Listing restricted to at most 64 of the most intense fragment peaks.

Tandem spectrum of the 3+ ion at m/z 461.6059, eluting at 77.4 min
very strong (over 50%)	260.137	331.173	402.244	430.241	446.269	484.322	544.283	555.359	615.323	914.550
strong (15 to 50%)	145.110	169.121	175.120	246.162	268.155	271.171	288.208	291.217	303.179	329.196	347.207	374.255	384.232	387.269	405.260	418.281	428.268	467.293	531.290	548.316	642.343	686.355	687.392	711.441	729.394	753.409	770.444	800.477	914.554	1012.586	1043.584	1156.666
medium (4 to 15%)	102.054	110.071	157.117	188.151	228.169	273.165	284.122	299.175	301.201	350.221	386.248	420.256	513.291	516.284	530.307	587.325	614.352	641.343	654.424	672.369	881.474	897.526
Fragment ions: 102.05 = immonium E, 145.11 = tag ion, 175.12 = y1, 271.17 = y2-NH3, 284.12 = int PEG, 288.21 = y2, 329.20 = b2-H2O, 347.21 = b2, 387.27 = y3, 418.28 = a3, 428.27 = b3-H2O, 446.27 = b3, 467.29 = y4-NH3, 484.32 = y4, 555.36 = y5, 654.42 = y6, 672.37 = b5, 711.44 = y7, 729.39 = b6, 881.47 = b8-H2O
Potential peptides:
1) [+144.1021]-TTVPEGVAPVIR, probability 99%
Elemental formula: C59[13C]3H107N16[15N]O18; Monoisotopic mass: 1381.8051 Da; Error: -6.7 ppm; Share of listed intensity explained: 33%; Bonds covered: 9 of 11; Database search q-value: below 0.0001; Protein: Glutamate--tRNA ligase 1 (gltX1, B5EMF9); Taxon: Acidithiobacillus ferrooxidans; Observed mass: 1381.796 Da

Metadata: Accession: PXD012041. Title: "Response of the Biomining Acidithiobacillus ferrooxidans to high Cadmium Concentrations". The sample was obtained from Acidithiobacillus ferrooxidans ATCC 53993. Proteins were digested with trypsin. Instrument = TripleTOF 5600.